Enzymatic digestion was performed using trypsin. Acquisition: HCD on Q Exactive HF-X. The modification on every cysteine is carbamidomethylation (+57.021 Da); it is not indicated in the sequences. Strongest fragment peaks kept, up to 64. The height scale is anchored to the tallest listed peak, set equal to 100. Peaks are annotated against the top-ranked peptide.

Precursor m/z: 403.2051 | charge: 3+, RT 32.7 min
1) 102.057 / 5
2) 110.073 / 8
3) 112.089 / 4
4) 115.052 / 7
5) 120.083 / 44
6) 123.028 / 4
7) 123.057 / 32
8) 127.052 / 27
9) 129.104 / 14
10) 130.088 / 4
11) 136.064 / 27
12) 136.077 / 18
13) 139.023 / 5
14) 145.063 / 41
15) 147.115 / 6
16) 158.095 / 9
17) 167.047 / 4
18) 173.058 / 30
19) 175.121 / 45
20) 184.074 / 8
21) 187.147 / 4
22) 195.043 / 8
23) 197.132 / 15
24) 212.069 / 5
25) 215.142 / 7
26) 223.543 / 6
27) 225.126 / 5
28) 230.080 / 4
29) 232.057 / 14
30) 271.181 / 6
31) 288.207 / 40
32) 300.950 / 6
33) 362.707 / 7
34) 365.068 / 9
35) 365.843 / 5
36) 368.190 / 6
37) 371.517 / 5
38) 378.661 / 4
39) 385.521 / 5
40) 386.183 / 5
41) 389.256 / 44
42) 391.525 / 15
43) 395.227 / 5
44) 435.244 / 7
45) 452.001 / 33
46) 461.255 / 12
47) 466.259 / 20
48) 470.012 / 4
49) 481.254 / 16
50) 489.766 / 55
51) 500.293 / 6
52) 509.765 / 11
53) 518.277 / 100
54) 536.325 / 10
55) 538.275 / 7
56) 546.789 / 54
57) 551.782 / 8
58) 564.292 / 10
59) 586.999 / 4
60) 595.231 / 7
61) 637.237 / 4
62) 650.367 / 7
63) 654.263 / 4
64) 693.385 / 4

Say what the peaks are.
175.121 y1 +R, 288.207 y2 +I, 389.256 y3 +T, 536.325 y4 +F, 650.367 y5 +N, 461.255 y7 2+ +DR, 489.766 y8 2+ +G, 518.277 y9 2+ +G, 546.789 y10 2+ +G, 173.058 b2 +N[Deamidated]G, 230.080 b3 +G, 158.095 y1-NH3, 271.181 y2-NH3, 395.227 y6-NH3 2+, 481.254 y8-NH3 2+, 509.765 y9-NH3 2+, 538.275 y10-NH3 2+, 212.069 b3-H2O, 654.263 b7-H2O, 145.063 a2, 115.052 GG internal, 187.147 TI-CO internal, 197.132 TI-H2O internal, 215.142 TI internal, 386.183 DRN internal, 112.089 R-NH3 immonium, 120.083 F immonium

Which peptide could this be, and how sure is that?
N[Deamidated]GGGDRNFTIR, 99%

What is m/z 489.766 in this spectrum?
m/z 489.766 is y8 2+: the last 8 residues (GDRNFTIR), charge 2+.